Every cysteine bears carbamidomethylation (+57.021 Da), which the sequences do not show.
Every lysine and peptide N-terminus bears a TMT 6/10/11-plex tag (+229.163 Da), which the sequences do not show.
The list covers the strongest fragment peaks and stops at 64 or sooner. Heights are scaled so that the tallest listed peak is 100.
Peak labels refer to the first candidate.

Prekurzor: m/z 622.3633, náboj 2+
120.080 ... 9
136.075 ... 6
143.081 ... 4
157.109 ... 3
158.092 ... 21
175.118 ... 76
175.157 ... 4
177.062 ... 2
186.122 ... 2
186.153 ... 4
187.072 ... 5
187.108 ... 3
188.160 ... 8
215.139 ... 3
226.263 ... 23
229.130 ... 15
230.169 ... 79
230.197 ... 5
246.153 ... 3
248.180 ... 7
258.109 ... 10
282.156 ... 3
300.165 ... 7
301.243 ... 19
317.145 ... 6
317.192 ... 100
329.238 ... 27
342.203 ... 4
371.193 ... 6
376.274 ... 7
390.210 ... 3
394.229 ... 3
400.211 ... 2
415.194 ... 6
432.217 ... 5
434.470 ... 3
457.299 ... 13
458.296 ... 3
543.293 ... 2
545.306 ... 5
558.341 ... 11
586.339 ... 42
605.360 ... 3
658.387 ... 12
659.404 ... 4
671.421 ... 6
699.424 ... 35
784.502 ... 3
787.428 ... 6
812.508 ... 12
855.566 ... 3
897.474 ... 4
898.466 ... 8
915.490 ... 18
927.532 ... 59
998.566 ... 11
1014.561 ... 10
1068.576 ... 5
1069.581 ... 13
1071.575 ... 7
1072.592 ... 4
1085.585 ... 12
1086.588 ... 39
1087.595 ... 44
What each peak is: 175.118 y1, 246.153 y2, 317.192 y3, 432.217 y4, 545.306 y5, 658.387 y6, 787.428 y7, 915.490 y8, 329.238 b1, 457.299 b2, 586.339 b3, 699.424 b4, 812.508 b5, 927.532 b6, 998.566 b7, 157.109 y1-H2O, 158.092 y1-NH3, 229.130 y2-NH3, 300.165 y3-NH3, 415.194 y4-NH3, 897.474 y8-H2O, 898.466 y8-NH3, 301.243 a1, 558.341 a3, 143.081 int(AA), 187.072 int(DA), 258.109 int(QE), 342.203 int(LLD), 371.193 int(QEL), 230.169 tag ion
Sequence: VQELLDAAR
Chance of being right: 99%
Competing matches: none found
Mods: only the fixed ones
Share of listed intensity explained: 71%
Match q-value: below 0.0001
Protein match: E3 ubiquitin-protein ligase LRSAM1 (LRSAM1, Q6UWE0)
Residues: 626-634
Residues the ladder does not order: none

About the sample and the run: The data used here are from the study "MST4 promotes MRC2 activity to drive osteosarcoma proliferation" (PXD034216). Sample origin: Homo sapiens. Sample conditions: strain: SaOS-2; material: osteosarcoma cells; tmt mix: MST4 overexpression and empty vector control, three replicates each. The digesting enzyme was trypsin. Fragmentation: HCD; instrument: Orbitrap Fusion.